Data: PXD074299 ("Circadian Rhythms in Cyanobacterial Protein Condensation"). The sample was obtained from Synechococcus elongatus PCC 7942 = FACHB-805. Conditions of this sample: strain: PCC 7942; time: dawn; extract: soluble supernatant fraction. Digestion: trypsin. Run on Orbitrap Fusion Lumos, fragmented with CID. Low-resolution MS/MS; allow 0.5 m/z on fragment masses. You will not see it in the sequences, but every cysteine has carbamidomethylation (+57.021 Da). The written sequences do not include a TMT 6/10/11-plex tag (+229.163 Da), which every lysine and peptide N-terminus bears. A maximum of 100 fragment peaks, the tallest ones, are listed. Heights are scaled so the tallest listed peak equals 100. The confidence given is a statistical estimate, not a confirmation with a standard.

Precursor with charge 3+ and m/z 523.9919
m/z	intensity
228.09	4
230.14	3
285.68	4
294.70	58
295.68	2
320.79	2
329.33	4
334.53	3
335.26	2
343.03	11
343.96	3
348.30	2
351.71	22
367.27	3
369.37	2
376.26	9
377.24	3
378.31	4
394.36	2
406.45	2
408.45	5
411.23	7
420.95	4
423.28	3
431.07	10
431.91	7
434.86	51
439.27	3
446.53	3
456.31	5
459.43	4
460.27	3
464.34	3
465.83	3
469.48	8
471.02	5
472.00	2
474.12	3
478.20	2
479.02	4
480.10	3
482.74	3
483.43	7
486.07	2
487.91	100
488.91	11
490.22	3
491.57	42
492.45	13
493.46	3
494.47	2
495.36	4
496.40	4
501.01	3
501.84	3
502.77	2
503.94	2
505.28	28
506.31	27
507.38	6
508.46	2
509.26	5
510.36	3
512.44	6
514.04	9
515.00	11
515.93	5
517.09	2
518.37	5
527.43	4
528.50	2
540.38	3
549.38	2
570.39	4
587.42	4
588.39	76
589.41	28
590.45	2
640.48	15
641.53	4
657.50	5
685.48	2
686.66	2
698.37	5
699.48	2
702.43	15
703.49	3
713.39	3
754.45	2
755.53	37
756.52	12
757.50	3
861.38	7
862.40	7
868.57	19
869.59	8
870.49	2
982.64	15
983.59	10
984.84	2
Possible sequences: {"ILAIDINPDK": "near certain, 99%"}
PTMs: only the fixed ones; Molecular formula: C66[13C]8H126N14[15N]2O20; Calculated monoisotopic mass: 1568.9543 Da; Error: -0.3 ppm; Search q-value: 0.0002; Measured neutral mass: 1568.954 Da; Residues whose order the peaks leave open: I1-L2, P8-D9
Fragment ions: 294.70 y3^2, 351.71 y4^2, 376.26 y1, 377.24 y1 iso1, 434.86 b6^2, 456.31 b2, 491.57 b7^2 or y2, 527.43 b3, 528.50 b3 iso1, 570.39 y3-18, 588.39 y3, 589.41 y3 iso1, 640.48 b4, 641.53 b4 iso1, 702.43 y4, 703.49 y4 iso1, 755.53 b5, 756.52 b5 iso1, 868.57 b6, 869.59 b6 iso1, 982.64 b7, 983.59 b7 iso1